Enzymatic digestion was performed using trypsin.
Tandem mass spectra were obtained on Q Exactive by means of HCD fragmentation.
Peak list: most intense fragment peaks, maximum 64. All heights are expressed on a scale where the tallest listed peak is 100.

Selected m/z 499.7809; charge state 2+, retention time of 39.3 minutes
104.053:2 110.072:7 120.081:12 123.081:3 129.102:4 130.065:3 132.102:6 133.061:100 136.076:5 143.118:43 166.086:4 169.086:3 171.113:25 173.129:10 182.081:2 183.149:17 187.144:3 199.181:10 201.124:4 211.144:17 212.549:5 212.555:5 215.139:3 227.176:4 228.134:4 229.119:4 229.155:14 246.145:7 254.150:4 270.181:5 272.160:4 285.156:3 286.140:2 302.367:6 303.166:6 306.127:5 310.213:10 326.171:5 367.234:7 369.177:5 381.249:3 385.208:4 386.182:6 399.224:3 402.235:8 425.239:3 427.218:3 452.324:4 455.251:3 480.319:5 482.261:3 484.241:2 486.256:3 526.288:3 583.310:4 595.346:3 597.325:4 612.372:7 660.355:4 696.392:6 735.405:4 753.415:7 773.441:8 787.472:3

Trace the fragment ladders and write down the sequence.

For the precursor at m/z 499.7809 in charge state 2+, the neutral mass is 997.547 Da.

y-ion ladder, read starting at the C-terminus, from H2O plus a proton (19.018):
y1 133.061: +114.043 = N
y2 246.145: +113.084 = L/I
y3 303.166: +57.021 = G
y4 402.235: +99.069 = V
y6 612.372: +210.137 = maybe L/I + P; order not shown
Step from the final y ion to the whole peptide (MH+): 386.18 = an unassigned stretch

From the N-terminus, the b series, with one proton (1.007) as its origin:
b2 171.113: +170.106 = maybe A + V, or G + L/I; order not shown
b3 272.160: +101.047 = T
b5 484.241: +212.081 = maybe D + P; order not shown
b6 597.325: +113.084 = L/I
b7 696.392: +99.067 = V
b8 753.415: +57.023 = G
Taking water and the last b ion from MH+ leaves 227.13 = maybe A + R, or L/I + N, or Q + V; order not shown

From b 272.160, y 612.372 and the neutral mass: 115.03 = D
From b 484.241, y 612.372 and the neutral mass: 97.05 = P

Sequence with mass gaps: <gap 170.106>TDPLVGLN. L = Leu or Ile.

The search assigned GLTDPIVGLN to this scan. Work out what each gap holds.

170.106: GL, 170.106 by calculation
The peptide's calculated mass is 997.544 Da.

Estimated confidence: 0.99
Labelled peaks: 133.06 y1; 143.12 a2; 171.11 b2; 183.15 PI-CO internal; 187.14 LT-CO internal; 211.14 PI internal; 215.14 LT internal; 228.13 y2-H2O; 229.12 y2-NH3; 246.15 y2; 254.15 b3-H2O; 270.18 IVG internal; 272.16 b3; 285.16 y3-H2O; 286.14 y3-NH3; 303.17 y3; 310.21 PIV internal; 326.17 DPI internal; 367.23 PIVG internal; 369.18 b4-H2O; 385.21 y4-NH3; 402.24 y4; 425.24 DPIV internal; 427.22 LTDP internal; 480.32 PIVGL internal; 484.24 b5; 595.35 y6-NH3; 597.33 b6; 612.37 y6; 696.39 b7; 735.41 b8-H2O; 753.42 b8